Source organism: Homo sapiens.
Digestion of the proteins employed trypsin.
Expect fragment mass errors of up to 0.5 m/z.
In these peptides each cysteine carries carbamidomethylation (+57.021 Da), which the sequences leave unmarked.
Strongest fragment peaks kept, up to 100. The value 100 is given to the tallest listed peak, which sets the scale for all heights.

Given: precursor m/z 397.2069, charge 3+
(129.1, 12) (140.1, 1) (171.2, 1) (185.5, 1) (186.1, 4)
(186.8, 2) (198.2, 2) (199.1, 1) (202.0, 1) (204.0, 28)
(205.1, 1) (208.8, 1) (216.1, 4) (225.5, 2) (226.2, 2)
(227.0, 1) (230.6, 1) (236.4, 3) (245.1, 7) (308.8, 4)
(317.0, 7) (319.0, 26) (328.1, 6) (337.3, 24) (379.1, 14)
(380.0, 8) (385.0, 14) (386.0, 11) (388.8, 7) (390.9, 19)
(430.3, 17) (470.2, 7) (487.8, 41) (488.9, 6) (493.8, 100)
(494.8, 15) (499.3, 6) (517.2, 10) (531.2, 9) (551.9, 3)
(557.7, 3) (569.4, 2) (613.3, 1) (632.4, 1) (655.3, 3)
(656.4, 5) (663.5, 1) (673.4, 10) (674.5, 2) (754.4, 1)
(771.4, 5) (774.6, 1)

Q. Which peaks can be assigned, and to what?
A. 204.0: y2, 319.0: y3, 673.4: y6, 337.3: y6²⁺, 430.3: y8²⁺, 487.8: y9²⁺, 551.9: y10²⁺, 216.1: b2, 517.2: b5, 493.8: b9²⁺, 129.1: y1-H2O, 186.1: y2-H2O, 655.3: y6-H2O, 674.5: y6 iso1

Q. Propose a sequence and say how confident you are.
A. SKDSVPKEDGK, probability 0.99

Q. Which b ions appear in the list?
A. b2, b5 and b9.

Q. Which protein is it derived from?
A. Zinc finger protein 609 (ZNF609, O15014), residues 1174 to 1184.

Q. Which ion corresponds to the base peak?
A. m/z 493.8 represents b9²⁺, namely the first 9 residues (SKDSVPKED), charge 2+.

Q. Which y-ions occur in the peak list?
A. y2, y3, y6, y8, y9 and y10.